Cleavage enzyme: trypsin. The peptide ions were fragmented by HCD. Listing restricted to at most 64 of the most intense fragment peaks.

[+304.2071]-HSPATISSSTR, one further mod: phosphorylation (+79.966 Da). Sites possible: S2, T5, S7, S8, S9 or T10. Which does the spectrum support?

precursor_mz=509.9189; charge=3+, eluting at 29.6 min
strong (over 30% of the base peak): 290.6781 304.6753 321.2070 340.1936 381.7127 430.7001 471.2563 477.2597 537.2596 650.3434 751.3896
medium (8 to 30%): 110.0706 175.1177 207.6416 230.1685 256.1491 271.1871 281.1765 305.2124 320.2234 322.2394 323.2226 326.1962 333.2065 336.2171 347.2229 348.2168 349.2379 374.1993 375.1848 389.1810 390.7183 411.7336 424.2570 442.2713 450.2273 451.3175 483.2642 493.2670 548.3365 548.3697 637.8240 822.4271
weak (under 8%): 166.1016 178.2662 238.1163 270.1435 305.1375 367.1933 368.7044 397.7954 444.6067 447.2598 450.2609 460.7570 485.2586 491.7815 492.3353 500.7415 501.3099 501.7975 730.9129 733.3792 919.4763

Site assignment: S2 ([+304.2071]-HS[+79.9663]PATISSSTR). S2 accounts for b4++ at 389.1810, y7 at 751.3896 and y8 at 822.4271, which T5 cannot do. ion(s): y5 at 537.2596, y6 at 650.3434 and y7 at 751.3896 | fits: S2 | does not fit: S7. S2 accounts for y5 at 537.2596, y6 at 650.3434 and y7 at 751.3896, which S8 cannot do.

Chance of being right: 99%
Annotated peaks: 477.2597 (precursor-H3PO4+++) | 537.2596 (y5) | 751.3896 (y7) | 650.3434 (y6) | 304.6753 (b3-H3PO4++) | 340.1936 (b4-H3PO4++) | 430.7001 (b5-H2O++) | 256.1491 (b2-H3PO4++) | 305.2124 (cleaved tag) | 390.7183 (b5-H3PO4++) | 822.4271 (y8) | 375.1848 (int(ISSS)) | 110.0706 (immonium H) | 442.2713 (b1) | 175.1177 (y1) | 450.2273 (y4) | 389.1810 (b4++) | 919.4763 (y9) | 733.3792 (y7-H2O) | 305.1375 (b2++) | 367.1933 (y7-H2O++) | 447.2598 (b6-H3PO4++) | 270.1435 (int(PAT))